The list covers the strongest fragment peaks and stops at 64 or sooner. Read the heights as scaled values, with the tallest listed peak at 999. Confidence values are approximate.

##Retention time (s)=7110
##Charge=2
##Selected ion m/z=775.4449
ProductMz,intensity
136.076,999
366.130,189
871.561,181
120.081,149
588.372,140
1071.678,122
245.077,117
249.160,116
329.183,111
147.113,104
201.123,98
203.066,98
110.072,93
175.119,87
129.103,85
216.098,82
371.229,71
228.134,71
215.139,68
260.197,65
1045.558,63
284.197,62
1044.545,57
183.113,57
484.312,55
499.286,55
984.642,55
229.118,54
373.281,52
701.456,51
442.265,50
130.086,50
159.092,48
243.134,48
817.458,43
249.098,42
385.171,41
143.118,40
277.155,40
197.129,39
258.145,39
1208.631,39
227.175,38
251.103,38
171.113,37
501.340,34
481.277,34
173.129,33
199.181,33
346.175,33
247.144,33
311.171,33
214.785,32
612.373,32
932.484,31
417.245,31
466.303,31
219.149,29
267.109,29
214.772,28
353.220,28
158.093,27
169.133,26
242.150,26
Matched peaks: 147.113 (y1); 260.197 (y2); 373.281 (y3); 501.340 (y4); 588.372 (y5); 701.456 (y6); 871.561 (y8); 984.642 (y9); 1071.678 (y10); 203.066 (b2); 366.130 (b3); 129.103 (y1-18); 130.086 (y1-17); 484.312 (y4-17); 143.118 (LG-28 internal); 171.113 (LG internal); 173.129 (IS-28 internal); 183.113 (IS-18 internal); 199.181 (LI-28 internal); 201.123 (IS internal); 216.098 (SQ internal); 227.175 (LI internal); 242.150 (QI internal); 249.160 (YI-28 internal); 258.145 (SLG internal); 277.155 (YI internal); 284.197 (LGL internal); 311.171 (ISQ-18 internal); 329.183 (ISQ internal); 371.229 (ISLG internal); 442.265 (LISQ internal); 136.076 (imm Y)
ID: SDYISLGLISQILK
Conf.: 0.99
Other contenders: n/a
Modified residues: none | Molecular formula: C71H120N16O22 | Theoretical neutral mass: 1548.8763 Da | Intensity explained: 67% | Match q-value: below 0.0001 | Taxon: Staphylococcus aureus | Measured neutral mass: 1548.875 Da | Stretches of unproven order: S1-D2, G7-L8

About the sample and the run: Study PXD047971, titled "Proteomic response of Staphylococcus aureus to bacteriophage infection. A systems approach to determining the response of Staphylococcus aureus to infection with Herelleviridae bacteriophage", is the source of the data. Source species: Staphylococcus aureus. Experimental condition: strain: SA191REV (sequence type 239); material: cells; medium: LB. The protease here was trypsin. The instrument in this experiment was Q Exactive HF.